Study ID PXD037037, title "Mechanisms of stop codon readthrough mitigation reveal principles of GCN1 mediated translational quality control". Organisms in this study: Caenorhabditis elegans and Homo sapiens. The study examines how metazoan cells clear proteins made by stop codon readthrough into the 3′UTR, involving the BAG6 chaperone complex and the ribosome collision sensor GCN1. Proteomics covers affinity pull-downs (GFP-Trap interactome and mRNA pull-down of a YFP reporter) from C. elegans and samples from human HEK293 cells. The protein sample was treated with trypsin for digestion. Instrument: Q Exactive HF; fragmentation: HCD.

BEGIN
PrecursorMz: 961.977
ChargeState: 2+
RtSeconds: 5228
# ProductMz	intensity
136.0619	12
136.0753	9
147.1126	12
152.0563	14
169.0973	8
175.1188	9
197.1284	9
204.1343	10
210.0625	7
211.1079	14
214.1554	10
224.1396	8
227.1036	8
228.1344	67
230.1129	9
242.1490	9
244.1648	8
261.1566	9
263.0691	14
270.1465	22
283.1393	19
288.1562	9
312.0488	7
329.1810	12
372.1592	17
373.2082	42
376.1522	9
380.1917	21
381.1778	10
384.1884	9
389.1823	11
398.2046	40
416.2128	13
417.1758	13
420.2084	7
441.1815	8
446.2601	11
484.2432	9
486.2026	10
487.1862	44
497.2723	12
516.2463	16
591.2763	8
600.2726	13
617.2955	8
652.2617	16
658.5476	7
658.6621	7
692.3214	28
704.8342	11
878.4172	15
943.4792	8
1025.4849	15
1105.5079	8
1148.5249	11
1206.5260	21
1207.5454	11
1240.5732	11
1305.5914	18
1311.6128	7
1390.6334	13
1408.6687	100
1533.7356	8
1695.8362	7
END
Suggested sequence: VQTSVPANTFSVTGSADNK, almost certain, 99%
Modifications: none | Calculated mass: 1921.9381 Da | Share of listed intensity explained: 51% | Species: Caenorhabditis elegans | Residues the ladder does not order: V1-Q2, N8-T9, S11-V12, G14-D17
Ion assignments: 147.11 is y1+ | 169.10 is PA internal | 197.13 is VP internal | 211.11 is b2-NH3+ | 228.13 is b2+ | 230.11 is QT internal | 261.16 is y2+ | 270.15 is TSV-H2O internal | 283.14 is PAN internal | 288.16 is TSV internal | 329.18 is b3+ | 384.19 is PANT internal | 398.20 is b4-H2O+ | 416.21 is b4+ | 497.27 is b5-H2O+ | 516.25 is y5-H2O+ | 591.28 is y6+ | 692.32 is y7+ | 704.83 is y14++ | 878.42 is y9+ | 1025.48 is y10+ | 1240.57 is y12+ | 1311.61 is y13+ | 1390.63 is y14-H2O+ | 1408.67 is y14+ | 1695.84 is y17+